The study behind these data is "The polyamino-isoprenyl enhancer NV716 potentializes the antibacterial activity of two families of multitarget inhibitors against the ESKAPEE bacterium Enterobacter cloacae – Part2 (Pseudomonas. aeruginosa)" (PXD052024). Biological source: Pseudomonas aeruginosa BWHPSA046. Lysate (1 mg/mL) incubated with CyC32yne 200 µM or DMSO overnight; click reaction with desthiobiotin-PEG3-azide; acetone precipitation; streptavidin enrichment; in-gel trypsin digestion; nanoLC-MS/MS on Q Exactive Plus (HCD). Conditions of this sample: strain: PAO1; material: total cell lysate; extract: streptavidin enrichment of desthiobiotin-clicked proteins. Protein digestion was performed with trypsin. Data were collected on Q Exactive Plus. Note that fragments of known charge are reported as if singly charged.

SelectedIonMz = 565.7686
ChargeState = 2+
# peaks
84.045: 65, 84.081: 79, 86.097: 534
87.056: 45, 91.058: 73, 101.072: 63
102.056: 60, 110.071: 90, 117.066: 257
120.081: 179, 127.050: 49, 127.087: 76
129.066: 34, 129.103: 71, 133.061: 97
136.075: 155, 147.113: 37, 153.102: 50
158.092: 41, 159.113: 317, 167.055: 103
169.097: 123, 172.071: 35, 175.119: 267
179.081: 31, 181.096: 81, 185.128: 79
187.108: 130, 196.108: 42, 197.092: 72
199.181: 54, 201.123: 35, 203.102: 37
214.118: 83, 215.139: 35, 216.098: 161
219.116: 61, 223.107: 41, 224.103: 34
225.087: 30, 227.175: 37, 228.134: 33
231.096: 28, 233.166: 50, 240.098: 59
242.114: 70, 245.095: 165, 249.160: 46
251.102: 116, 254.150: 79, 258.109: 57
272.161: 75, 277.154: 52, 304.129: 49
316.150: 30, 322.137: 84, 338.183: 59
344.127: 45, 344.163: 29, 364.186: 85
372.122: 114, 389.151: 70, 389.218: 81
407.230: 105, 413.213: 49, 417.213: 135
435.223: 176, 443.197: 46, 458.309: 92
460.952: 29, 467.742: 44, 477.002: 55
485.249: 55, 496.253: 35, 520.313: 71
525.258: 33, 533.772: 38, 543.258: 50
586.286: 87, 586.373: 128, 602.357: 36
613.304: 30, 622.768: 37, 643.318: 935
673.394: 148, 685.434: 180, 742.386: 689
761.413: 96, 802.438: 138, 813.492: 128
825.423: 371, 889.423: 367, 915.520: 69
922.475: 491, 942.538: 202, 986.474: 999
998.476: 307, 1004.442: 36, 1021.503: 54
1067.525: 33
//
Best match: (cam)-SPM(ox)VGTFYR
Est. probability: 0.80
Peak identities: 117.066 -> a1+, 120.081 -> immonium F, 136.075 -> immonium Y, 158.092 -> y1-NH3+, 175.119 -> y1+, 214.118 -> a2+, 224.103 -> b2-H2O+, 242.114 -> b2+, 304.129 -> internal M(ox)VG, 338.183 -> y2+, 344.163 -> internal PM(ox)V, 389.151 -> b3+, 485.249 -> y3+, 533.772 -> precursor-CH4SO++, 643.318 -> y5+, 742.386 -> y6+, 825.423 -> y7-CH4SO+, 889.423 -> y7+, 922.475 -> y8-CH4SO+, 986.474 -> y8+